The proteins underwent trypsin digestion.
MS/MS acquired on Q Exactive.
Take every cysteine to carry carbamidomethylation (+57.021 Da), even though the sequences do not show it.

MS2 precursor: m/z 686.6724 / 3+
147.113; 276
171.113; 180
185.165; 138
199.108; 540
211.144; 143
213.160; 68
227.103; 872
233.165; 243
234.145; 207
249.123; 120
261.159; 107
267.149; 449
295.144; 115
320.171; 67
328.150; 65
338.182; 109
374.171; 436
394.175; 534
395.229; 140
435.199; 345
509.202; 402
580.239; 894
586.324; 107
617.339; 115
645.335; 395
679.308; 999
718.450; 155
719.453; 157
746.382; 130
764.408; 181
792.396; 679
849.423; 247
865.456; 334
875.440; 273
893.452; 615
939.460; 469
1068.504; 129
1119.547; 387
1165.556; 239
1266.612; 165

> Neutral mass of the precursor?
First m/z − 1.00728, then × 3: 2056.995 Da.

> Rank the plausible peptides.
1) YRDPLFTPEFIVADCSK (high)

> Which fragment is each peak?
679.308 is y6; 580.239 is y5; 227.103 is internal PE; 792.396 is b6; 893.452 is b7; 199.108 is internal TP; 394.175 is y3; 939.460 is y8; 374.171 is internal PEF; 509.202 is y4; 645.335 is b5; 1119.547 is b9; 435.199 is b3; 865.456 is a7; 147.113 is y1; 875.440 is b7-H2O; 233.165 is internal LF-CO; 1165.556 is y10; 234.145 is y2; 764.408 is a6; 171.113 is internal VA; 1266.612 is b10; 211.144 is internal PL; 185.165 is internal IV-CO; 1068.504 is y9; 249.123 is internal FT; 617.339 is a5; 261.159 is internal LF; 586.324 is internal PEFIV; 213.160 is internal IV; 320.171 is b2; 328.150 is internal TPE

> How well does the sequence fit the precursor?
The theoretical m/z is 686.6715, which gives an error of +1.2 ppm.

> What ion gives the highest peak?
Ion y6 is the peak at m/z 679.308: the last 6 residues (VADCSK), charge 1+.

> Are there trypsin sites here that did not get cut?
No cut occurred after R2, so the count is 1.

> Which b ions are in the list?
b2, b3, b5, b6, b7, b9 and b10.